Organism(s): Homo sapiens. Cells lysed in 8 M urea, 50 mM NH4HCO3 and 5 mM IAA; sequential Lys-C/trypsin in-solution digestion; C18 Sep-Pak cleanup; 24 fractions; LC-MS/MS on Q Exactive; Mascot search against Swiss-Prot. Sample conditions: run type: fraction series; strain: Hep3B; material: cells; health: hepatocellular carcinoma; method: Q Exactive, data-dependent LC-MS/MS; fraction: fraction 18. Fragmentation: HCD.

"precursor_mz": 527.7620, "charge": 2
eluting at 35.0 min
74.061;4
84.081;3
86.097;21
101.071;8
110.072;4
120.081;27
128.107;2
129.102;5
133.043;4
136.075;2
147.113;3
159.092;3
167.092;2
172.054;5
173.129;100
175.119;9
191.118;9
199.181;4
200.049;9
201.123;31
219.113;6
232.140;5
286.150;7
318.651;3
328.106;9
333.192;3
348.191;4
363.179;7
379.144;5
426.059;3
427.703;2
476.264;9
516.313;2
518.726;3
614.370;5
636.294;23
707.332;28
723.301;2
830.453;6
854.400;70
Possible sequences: {"TVFAC[Carbamidomethyl]LMGR": "firm"}
Modifications: carbamidomethylation on C5; Mass error: -0.5 ppm; Bond coverage: 7 of 8; Organism: Homo sapiens; Order not fixed by the main ion series: T1-V2
Interpreted peaks: a1 at 74.061, imm L/I at 86.097, imm F at 120.081, imm C(cam) at 133.043, a2 at 173.129, y1 at 175.119, internal FA-CO at 191.118, b2 at 201.123, internal FA at 219.113, y2 at 232.140, y5²⁺ at 318.651, b3 at 348.191, y3 at 363.179, internal FAC[Carbamidomethyl] at 379.144, y7²⁺ at 427.703, y4 at 476.264, y5 at 636.294, y6 at 707.332, y7 at 854.400